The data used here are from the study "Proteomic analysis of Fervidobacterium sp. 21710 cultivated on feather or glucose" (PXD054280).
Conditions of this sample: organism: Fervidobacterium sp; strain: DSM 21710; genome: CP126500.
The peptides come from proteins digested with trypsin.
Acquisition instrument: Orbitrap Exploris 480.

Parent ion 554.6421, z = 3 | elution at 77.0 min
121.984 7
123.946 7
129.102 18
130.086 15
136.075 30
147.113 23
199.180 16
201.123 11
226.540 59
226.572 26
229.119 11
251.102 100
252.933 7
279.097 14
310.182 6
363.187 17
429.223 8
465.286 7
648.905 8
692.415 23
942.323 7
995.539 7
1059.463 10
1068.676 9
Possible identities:
1) DYSDIIIRPIISEK: 0.90
Formula: C75H124N18O24
Monoisotopic mass: 1660.9036 Da
Explained intensity: 61%
Bond coverage: 4 of 13
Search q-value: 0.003
Measured neutral mass: 1660.904 Da
Identified fragments:
y1-H2O	129.102
y1-NH3	130.086
Imm-Y	136.075
y1	147.113
int(IS)	201.123
int(DI)	229.119
a2	251.102
b2	279.097
y3	363.187
y12++	692.415
y9	1068.676